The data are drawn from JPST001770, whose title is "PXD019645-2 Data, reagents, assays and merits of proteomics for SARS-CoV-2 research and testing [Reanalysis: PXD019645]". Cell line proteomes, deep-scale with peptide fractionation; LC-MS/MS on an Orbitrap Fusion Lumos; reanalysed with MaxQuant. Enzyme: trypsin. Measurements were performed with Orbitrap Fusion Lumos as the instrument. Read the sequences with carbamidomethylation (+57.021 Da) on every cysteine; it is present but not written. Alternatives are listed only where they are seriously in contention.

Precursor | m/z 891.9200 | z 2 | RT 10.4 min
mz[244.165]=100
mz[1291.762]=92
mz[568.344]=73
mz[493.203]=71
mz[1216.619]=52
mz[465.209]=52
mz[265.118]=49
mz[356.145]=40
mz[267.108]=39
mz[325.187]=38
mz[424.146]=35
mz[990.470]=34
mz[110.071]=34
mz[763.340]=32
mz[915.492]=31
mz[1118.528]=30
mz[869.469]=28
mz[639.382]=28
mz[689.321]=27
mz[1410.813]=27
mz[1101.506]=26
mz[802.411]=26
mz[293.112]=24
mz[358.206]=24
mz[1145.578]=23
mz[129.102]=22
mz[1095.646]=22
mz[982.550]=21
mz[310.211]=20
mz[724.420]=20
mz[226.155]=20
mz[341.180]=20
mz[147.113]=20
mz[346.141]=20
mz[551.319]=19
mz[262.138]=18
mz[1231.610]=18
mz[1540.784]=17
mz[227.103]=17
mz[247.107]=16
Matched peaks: 147.113 [y1+]; 262.138 [y2+]; 763.340 [y6+]; 990.470 [y8+]; 1118.528 [y9+]; 1231.610 [y10+]; 293.112 [b2+]; 129.102 [y1-H2O+]; 1101.506 [y9-NH3+]; 346.141 [b3-H2O+]; 265.118 [a2+]
Proposed peptide: EYASTLQNLCNQVDK (prob. 99%)
PTMs: only the fixed ones | Error: +0.0 ppm | Bond coverage: 7 of 14 | Measured neutral mass: 1781.825 Da